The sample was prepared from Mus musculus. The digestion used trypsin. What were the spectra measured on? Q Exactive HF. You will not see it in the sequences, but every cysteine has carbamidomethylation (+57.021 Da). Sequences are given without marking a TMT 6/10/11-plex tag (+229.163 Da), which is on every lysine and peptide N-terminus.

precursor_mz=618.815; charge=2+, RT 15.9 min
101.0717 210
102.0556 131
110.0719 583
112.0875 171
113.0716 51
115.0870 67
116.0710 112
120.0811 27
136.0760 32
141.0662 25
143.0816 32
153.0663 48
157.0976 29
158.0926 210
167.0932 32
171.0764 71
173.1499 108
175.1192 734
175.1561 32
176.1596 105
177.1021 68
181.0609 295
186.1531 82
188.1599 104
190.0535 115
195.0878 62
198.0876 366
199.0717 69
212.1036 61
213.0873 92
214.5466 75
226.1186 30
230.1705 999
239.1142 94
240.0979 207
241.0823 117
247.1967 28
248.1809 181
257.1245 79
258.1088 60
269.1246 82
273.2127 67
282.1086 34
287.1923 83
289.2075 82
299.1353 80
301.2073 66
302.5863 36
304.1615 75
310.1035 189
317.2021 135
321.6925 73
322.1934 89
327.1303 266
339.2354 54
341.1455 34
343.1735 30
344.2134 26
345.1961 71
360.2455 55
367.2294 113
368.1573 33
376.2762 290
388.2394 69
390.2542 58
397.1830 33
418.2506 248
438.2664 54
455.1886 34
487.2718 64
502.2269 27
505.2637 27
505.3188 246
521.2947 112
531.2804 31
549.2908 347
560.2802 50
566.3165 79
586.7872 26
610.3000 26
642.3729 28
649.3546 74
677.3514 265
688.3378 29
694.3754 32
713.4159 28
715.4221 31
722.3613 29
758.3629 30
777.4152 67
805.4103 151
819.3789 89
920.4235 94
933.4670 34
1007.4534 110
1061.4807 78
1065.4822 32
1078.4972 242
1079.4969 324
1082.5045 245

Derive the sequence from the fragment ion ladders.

At charge 2+, a precursor m/z of 618.815 gives a neutral mass of 1235.615 Da.

y series, C-terminal residue first, counted from water plus a proton (19.018):
y1 175.1192: +156.1014 = R
y2 304.1615: +129.0423 = E
y4 560.2802: +256.1187 = tentatively Q + Q
y5 688.3378: +128.0576 = Q
y6 819.3789: +131.0411 = M
y7 920.4235: +101.0446 = T
Last y -> MH+ (whole peptide): 316.20 = S with the terminal +229.16

The b ions, taken from the N-terminus, build up from a proton (1.007):
b1 317.2021: +316.1948 = S with the terminal +229.16
b2 418.2506: +101.0485 = T
b3 549.2908: +131.0402 = M
b4 677.3514: +128.0606 = Q
b5 805.4103: +128.0589 = Q
b6 933.4670: +128.0567 = Q
From the last b ion up to MH+ less water: 285.15 = possibly E + R, or V + W (order not shown)

Peptide matched to the spectrum: STMQQQER, computed mass 1235.613 Da.

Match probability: 99%
Interpreted peaks: [(230.1705, "cleaved tag"), (175.1192, "y(1)"), (549.2908, "b(3)"), (677.3514, "b(4)"), (418.2506, "b(2)"), (101.0717, "immonium Q"), (158.0926, "y(1)-NH3"), (112.0875, "immonium R-NH3"), (805.4103, "b(5)"), (317.2021, "b(1)"), (102.0556, "immonium E"), (521.2947, "a(3)"), (920.4235, "y(7)"), (819.3789, "y(6)"), (289.2075, "a(1)"), (304.1615, "y(2)"), (649.3546, "a(4)"), (777.4152, "a(5)"), (390.2542, "a(2)"), (560.2802, "y(4)"), (933.4670, "b(6)"), (531.2804, "b(3)-H2O"), (688.3378, "y(5)"), (610.3000, "precursor-NH3 2+")]